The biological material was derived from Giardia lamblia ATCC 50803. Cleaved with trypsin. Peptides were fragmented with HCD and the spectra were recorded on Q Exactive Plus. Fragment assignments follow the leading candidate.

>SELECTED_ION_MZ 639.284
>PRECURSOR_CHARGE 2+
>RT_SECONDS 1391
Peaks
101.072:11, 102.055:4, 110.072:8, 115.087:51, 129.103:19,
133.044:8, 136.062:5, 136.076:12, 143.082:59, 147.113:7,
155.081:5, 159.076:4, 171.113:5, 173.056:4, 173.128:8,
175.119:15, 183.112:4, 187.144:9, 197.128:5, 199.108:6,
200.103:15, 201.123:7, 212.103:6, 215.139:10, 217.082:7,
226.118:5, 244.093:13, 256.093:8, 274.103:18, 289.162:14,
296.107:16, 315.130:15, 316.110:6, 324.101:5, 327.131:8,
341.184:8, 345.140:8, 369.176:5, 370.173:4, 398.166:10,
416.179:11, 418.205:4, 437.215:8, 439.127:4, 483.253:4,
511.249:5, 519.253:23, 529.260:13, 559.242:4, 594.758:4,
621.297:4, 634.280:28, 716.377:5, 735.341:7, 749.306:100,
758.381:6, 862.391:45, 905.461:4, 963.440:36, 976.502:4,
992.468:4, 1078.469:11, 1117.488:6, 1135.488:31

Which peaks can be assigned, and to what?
{"y1 +R": 175.119, "y2 +N": 289.162, "y3 +E": 418.205, "y4 +T": 519.253, "y5 +D": 634.280, "y6 +D": 749.306, "y7 +I": 862.391, "y8 +T": 963.440, "y9 +D": 1078.469, "y10 +G": 1135.488, "b2 +AA": 143.082, "b3 +G": 200.103, "b4 +D": 315.130, "b5 +T": 416.179, "b6 +I": 529.260, "y10-18^2+": 559.242, "y11-18^2+": 594.758, "b5-18": 398.166, "b6-18": 511.249, "a2": 115.087, "int GD": 173.056, "int TI-28": 187.144, "int TI-18": 197.128, "int TI": 215.139, "int DT": 217.082, "int EN": 244.093, "int GDT-18": 256.093, "int GDT": 274.103, "int TEN-18": 327.131, "int TEN": 345.140, "imm. E": 102.055}

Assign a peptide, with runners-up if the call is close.
#1 AAGDTIDDTENR (near certain, 99%)